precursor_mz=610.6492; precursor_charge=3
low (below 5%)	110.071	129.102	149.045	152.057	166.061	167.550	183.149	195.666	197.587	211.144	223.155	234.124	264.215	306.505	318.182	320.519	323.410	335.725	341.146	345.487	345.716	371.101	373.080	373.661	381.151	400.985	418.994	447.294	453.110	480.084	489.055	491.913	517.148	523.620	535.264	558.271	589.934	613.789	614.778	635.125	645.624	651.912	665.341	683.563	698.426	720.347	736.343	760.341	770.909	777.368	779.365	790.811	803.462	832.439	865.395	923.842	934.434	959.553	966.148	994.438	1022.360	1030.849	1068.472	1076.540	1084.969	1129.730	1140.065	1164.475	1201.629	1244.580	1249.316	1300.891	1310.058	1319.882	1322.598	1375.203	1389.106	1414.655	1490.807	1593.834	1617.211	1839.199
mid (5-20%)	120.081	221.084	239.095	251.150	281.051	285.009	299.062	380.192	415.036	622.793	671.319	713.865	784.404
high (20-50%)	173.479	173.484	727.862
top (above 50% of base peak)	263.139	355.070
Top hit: IHEWVQAHGGEPIIPF [secure, 99%]
PTMs: none | Molecular formula: C87H124N22O22 | Monoisotopic mass: 1828.9261 Da | Precursor error: -0.2 ppm | Share of listed intensity explained: 29% | Protein's organism: Chlamydomonas reinhardtii | Specificity: one end was not made by the enzyme | Order taken from the database: I1-H2, W4-V5, Q6-G10, P15-F16
Labelled peaks:
110.071  immonium H
120.081  immonium F
223.155  a2
251.150  b2
263.139  y2
341.146  internal-GGEP
380.192  b3
381.151  internal-HGGE
558.271  b10^2
613.789  b11-18^2
622.793  b11^2
665.341  b5
671.319  b12^2
727.862  b13^2
784.404  b14^2
1244.580  b11

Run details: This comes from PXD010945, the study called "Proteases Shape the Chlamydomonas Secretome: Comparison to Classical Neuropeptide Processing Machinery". Sampled organism(s): Chlamydomonas reinhardtii. The sample: material: soluble secretome of mating gametes; extract: SDS-PAGE gel slice, tryptic digest. Enzyme used for proteolysis: trypsin. Precursors were fragmented using HCD; instrument: Orbitrap Fusion.